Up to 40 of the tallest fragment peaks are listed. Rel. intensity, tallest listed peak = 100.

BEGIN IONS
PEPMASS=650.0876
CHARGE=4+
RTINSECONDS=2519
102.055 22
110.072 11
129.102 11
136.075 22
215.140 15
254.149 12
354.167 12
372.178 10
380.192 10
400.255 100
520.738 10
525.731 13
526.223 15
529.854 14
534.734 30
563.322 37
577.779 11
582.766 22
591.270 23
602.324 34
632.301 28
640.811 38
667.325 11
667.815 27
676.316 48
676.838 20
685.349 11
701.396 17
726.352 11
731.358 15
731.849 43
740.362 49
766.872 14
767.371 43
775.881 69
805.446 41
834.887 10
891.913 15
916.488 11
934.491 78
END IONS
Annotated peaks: 400.26: y4, 563.32: y5, 805.45: y7, 934.49: y8, 534.73: b9++, 591.27: b10++, 640.81: b11++, 740.36: b13++, 775.88: b14++, 129.10: y1-H2O, 916.49: y8-H2O, 525.73: b9-H2O++, 526.22: b9-NH3++, 582.77: b10-NH3++, 632.30: b11-NH3++, 667.33: b12-H2O++, 667.82: b12-NH3++, 731.36: b13-H2O++, 731.85: b13-NH3++, 766.87: b14-H2O++, 767.37: b14-NH3++, 254.15: int PGV, 354.17: int IEE-H2O, 372.18: int IEE, 102.06: imm E, 110.07: imm H, 136.08: imm Y
Candidates, best first:
- QAFWHSSSHIVAQAIEELYPGVK (prob. 90%)
Modified residues: none; Monoisotopic mass: 2596.3074 Da; Error: +5.3 ppm; Explained intensity: 78%; Bond coverage: 9 of 22; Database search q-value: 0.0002; Protein's organism: Cellulophaga lytica; Precursor neutral mass: 2596.321 Da; Residues whose order the peaks leave open: Q1-H9, A12-Q13, E17-L18, P20-K23

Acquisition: The study covers Cellulophaga lytica and Pseudosulfitobacter pseudonitzschiae. Experimental condition: material: cells from agar colonies; medium: RMAR agar (1.2% agar). Proteins were subjected to digestion with trypsin. Which instrument and fragmentation? Orbitrap Exploris 480 and HCD.